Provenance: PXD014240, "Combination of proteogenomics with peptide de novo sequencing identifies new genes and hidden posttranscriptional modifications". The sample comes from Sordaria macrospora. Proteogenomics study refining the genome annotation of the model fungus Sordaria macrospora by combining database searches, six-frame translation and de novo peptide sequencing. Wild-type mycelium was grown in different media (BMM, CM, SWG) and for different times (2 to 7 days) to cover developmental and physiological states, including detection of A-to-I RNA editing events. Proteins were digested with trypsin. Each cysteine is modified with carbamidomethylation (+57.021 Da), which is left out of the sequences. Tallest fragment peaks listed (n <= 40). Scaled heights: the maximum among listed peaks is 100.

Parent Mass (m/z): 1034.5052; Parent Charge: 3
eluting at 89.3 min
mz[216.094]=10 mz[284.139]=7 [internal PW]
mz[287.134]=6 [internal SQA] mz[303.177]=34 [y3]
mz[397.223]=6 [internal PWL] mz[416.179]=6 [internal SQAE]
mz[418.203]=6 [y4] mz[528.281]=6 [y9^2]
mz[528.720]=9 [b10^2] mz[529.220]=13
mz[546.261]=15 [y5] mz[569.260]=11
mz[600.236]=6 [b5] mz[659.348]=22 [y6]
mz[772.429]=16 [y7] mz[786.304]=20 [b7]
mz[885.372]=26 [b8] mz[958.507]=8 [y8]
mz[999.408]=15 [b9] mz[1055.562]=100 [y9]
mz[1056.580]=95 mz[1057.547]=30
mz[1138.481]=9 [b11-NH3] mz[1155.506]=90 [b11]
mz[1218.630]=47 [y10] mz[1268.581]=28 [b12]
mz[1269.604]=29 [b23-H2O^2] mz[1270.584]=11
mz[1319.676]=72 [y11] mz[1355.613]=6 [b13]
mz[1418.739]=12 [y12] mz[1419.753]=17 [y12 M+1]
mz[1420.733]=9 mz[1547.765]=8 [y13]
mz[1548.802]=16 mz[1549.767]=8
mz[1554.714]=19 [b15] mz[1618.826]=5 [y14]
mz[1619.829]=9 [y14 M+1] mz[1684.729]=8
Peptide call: HFAEDADVNGVLSQAEVTYPWLLQDGAR (high)
Calculated mass: 3100.4890 Da; Matched intensity: 76%; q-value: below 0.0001; Protein: ATP citrate synthase (acl2, A0A8S8ZNP2); Measured neutral mass: 3100.494 Da; Termini: one end was not made by the enzyme